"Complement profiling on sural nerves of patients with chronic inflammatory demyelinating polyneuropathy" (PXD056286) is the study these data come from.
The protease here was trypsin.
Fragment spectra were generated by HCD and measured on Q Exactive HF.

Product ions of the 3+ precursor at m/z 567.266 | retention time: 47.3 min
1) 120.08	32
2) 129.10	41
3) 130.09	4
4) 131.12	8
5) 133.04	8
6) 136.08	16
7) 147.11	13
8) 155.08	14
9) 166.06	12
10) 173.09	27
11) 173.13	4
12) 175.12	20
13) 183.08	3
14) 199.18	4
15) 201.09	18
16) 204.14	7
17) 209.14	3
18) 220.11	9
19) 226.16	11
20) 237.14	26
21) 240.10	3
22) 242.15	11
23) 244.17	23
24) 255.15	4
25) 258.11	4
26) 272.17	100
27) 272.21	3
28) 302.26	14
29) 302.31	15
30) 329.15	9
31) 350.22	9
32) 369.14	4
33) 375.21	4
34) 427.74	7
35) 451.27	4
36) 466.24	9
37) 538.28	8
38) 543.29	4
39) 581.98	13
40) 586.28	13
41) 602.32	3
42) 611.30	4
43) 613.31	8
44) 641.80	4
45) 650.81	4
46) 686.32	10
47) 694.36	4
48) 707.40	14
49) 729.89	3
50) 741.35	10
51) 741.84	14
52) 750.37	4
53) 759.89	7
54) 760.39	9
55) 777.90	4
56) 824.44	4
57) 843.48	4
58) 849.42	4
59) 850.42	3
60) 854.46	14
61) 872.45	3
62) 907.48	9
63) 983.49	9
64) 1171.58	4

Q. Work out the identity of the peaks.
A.
| m/z | ion |
|---|---|
| 147.11 | y1 +K |
| 244.17 | y2 +P |
| 375.21 | y3 +M |
| 707.40 | y6 +GFK |
| 854.46 | y7 +F |
| 427.74 | y7(2+) |
| 983.49 | y8 +E |
| 1171.58 | y10 +GM |
| 586.28 | y10(2+) |
| 650.81 | y11(2+) +E |
| 686.32 | y12(2+) +A |
| 750.37 | y13(2+) +Q |
| 201.09 | b2 +AE |
| 329.15 | b3 +Q |
| 129.10 | y1-H2O |
| 130.09 | y1-NH3 |
| 226.16 | y2-H2O |
| 641.80 | y11-H2O(2+) |
| 741.35 | y13-H2O(2+) |
| 741.84 | y13-NH3(2+) |
| 183.08 | b2-H2O |
| 173.09 | a2 |
| 240.10 | internal-AEG-H2O |
| 258.11 | internal-AEG |
| 120.08 | imm(F) |

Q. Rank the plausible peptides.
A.
1. AEQAEGMEFGFKMPK [confident, 99%]

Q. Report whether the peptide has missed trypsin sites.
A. Yes: after K12 (1 in all).

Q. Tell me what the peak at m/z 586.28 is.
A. The peak at m/z 586.28 is y10(2+): the last 10 residues (GMEFGFKMPK), charge 2+.

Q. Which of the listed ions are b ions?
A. b2 and b3.